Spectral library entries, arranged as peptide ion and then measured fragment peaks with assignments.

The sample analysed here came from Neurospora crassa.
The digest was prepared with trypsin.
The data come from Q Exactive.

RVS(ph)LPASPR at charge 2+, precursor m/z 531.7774
101.072	9	?
110.072	18	?
112.087	19	R-NH3 immonium
113.072	7	?
115.087	15	?
120.081	33	?
127.087	7	?
129.066	7	?
129.103	48	?
130.087	23	?
136.062	14	?
136.076	26	?
141.103	8	?
147.077	7	?
147.113	26	?
152.057	13	?
153.066	9	?
155.082	11	?
157.109	9	y1-H2O
158.093	12	y1-NH3
159.077	6	?
159.113	48	?
167.082	12	?
169.061	13	?
169.134	7	?
171.113	12	?
173.129	7	?
175.119	56	y1
183.149	11	?
187.108	12	?
197.129	7	?
199.109	7	?
212.140	8	?
218.151	13	?
255.146	20	y2-NH3
256.177	7	b2
272.170	12	y2
302.704	11	?
321.120	19	?
325.199	8	b3-H3PO4
334.108	7	?
339.189	9	?
341.192	6	y3-H2O
438.282	6	b4-H3PO4
442.278	26	?
460.756	7	?
461.258	9	?
469.291	13	?
470.276	9	?
474.279	26	?
482.264	9	?
482.790	100	prec-H3PO4++
487.301	10	?
491.796	35	?
527.294	14	y5
541.344	9	?
583.356	11	?
626.332	7	?
640.379	9	y6
693.406	8	b7-H3PO4
695.421	8	?
709.402	11	y7-H3PO4
810.454	16	?
811.447	9	?
How sure: very high